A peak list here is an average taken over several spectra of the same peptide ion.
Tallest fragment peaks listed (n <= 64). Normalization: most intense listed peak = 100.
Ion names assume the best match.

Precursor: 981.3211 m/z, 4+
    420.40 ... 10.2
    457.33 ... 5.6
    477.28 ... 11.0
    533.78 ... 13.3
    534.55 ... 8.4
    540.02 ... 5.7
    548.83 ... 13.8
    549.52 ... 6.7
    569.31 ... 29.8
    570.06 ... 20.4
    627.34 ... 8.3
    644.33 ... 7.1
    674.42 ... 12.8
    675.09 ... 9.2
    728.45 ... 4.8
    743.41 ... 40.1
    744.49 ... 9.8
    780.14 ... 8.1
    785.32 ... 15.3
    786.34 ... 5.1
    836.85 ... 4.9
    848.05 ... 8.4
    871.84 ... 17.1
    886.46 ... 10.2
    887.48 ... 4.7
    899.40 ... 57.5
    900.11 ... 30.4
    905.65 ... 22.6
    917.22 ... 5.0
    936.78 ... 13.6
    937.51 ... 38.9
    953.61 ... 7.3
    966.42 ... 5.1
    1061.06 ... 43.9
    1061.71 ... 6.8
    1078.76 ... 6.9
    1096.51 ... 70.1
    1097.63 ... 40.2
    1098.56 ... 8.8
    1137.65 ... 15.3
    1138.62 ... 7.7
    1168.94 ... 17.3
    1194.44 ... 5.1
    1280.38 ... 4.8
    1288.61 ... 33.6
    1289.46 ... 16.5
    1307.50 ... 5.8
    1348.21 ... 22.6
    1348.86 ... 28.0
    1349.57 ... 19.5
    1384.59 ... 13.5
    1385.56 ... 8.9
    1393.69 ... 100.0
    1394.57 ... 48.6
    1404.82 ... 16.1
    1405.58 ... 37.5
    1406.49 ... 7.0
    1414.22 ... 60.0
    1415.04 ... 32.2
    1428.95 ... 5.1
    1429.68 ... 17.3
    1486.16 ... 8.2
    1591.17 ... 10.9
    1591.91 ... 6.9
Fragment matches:
y4 457.33
y6 +GI 627.34
y7 +T 728.45
y8 +G 785.32
y9 +T 886.46
y11 +PI 1096.51
y11 2+ 548.83
y25 2+ 1288.61
y27 2+ +PL 1393.69
y28 2+ +A 1428.95
y31 3+ +PIL 1061.06
b1 +(itraq8)-D 420.40
b3 +SH 644.33
b4 +V 743.41
b6 +PI 953.61
b6 2+ 477.28
b7 2+ +L 533.78
b8 +A 1137.65
b8 2+ 569.31
b10 2+ +PL 674.42
b15 2+ 917.22
b16 2+ +V 966.42
b21 3+ 848.05
b22 3+ +A 871.84
b24 2+ +TI 1414.22
y11-H2O 1078.76
b24-H2O 2+ 1404.82
b4 iso1 744.49
y8 iso1 786.34
y9 iso1 887.48
y11 iso1 1097.63
b8 iso1 1138.62
Candidate peptides:
1. (itraq8)-DSHVPILAPLPIGFAVFLVHLATIPITGTGINPAR (99%)
Elemental formula: C178[13C]7H297N46[15N]O46
Theoretical neutral mass: 3921.2551 Da
Matched intensity: 54%
Backbone bonds with an ion: 17 of 34
Residues the ladder does not order: S2-H3, P5-I6, P9-L10, P11-A15, F17-L21, T23-I24, P25-I26, G30-I31, N32-R35

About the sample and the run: The sample is from Arabidopsis thaliana. Fragmentation by CID. The fragment scans are low resolution (about ±0.5 m/z).